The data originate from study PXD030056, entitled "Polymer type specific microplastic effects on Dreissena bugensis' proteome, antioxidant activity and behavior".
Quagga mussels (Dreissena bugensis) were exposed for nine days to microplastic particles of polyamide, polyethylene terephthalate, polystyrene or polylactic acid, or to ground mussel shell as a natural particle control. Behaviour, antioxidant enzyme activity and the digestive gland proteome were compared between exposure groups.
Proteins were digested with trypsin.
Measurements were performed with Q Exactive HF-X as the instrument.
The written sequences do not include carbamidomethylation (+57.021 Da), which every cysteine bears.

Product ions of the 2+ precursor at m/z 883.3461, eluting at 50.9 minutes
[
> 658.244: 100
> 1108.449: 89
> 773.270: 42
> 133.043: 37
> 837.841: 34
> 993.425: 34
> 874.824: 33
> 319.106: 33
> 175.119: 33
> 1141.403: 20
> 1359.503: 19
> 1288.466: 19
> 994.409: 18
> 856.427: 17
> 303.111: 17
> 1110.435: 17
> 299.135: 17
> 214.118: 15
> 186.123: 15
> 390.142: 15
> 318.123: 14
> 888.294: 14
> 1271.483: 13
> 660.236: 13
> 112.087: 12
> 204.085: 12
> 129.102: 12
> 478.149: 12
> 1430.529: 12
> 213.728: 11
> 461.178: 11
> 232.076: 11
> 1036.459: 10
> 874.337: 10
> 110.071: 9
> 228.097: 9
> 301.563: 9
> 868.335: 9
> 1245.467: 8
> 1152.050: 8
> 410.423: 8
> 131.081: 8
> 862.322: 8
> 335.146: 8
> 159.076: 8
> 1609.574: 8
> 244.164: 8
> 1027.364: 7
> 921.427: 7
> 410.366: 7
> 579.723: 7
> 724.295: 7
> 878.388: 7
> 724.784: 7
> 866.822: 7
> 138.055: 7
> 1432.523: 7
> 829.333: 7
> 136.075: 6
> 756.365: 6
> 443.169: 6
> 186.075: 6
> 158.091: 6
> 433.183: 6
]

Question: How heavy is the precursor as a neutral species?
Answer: In daltons, 1764.678, from (m/z − 1.00728) × 2.

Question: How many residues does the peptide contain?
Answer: A total of 14 residues.

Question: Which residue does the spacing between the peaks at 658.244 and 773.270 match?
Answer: The step is 115.026; aspartate (D) has residue mass 115.027 and matches it.

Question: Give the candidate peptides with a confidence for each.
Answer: SACAAFNRDDYCCR 99%

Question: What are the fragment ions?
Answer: Imm-R-NH3 at 112.087; a2+ at 131.081; Imm-C(cam) at 133.043; Imm-Y at 136.075; y1-NH3+ at 158.091; b2+ at 159.076; y1+ at 175.119; int. AC at 232.076; int. ACA at 303.111; y2-NH3+ at 318.123; b3+ at 319.106; y2+ at 335.146; b4+ at 390.142; a5+ at 433.183; b5-H2O+ at 443.169; b5+ at 461.178; y3-NH3+ at 478.149; y8++ at 579.723; y4+ at 658.244; y11++ at 724.295; y5+ at 773.270; precursor-H2O++ at 874.337; precursor-NH3++ at 874.824; b8+ at 878.388; y6+ at 888.294; b9+ at 993.425; y7-NH3+ at 1027.364; b10+ at 1108.449; y8-NH3+ at 1141.403; y9-NH3+ at 1288.466; y10-NH3+ at 1359.503

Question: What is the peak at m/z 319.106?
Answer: m/z 319.106, ion b3+, the first 3 residues (SAC), charge 1+.

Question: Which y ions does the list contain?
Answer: y1, y2, y4, y5, y6, y8 and y11.

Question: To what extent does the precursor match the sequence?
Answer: We calculate m/z 883.3456, so the error is +0.6 ppm.

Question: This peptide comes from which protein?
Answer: Thaumatin-like protein (DPMN_098694, A0A9D4LE47, Dreissena polymorpha), residues 172 to 185.